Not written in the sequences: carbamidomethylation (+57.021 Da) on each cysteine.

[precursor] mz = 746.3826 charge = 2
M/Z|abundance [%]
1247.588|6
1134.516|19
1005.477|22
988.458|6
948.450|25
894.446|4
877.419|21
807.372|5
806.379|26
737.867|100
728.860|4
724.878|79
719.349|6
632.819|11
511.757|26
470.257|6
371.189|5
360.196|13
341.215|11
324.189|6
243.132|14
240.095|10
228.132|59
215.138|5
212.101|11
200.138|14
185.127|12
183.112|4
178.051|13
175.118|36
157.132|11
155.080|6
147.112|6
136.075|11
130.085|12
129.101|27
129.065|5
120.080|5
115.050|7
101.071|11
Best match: [Carbamyl]-AILEQASGYRGQR [good]
Modified residues: carbamylation on the N-terminus; Precursor mass error: -5.6 ppm; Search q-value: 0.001; From protein: Large ribosomal subunit protein bL20 (rplT, O88058); Species: Streptomyces coelicolor; Order taken from the database: A6-R10, G11-Q12
Ion assignments: 175.12 y1, 360.20 y3, 894.45 y8, 511.76 y9++, 632.82 y11++, 115.05 b1, 228.13 b2, 341.22 b3, 470.26 b4, 719.35 y6-NH3, 806.38 y7-NH3, 877.42 y8-NH3, 1005.48 y9-NH3, 1134.52 y10-NH3, 200.14 a2, 737.87 prec-NH3++, 215.14 internal LE-CO, 243.13 internal LE, 371.19 internal LEQ, 101.07 Imm-Q, 136.08 Imm-Y

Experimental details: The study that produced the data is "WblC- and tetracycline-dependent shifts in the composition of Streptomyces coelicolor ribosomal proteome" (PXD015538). The material is from Streptomyces coelicolor A3(2). Sample details: strain: A3(2); material: 70S ribosome fraction; genotype: wild type; treatment: untreated. enzyme=trypsin. Instrument: Q Exactive; fragmentation: HCD.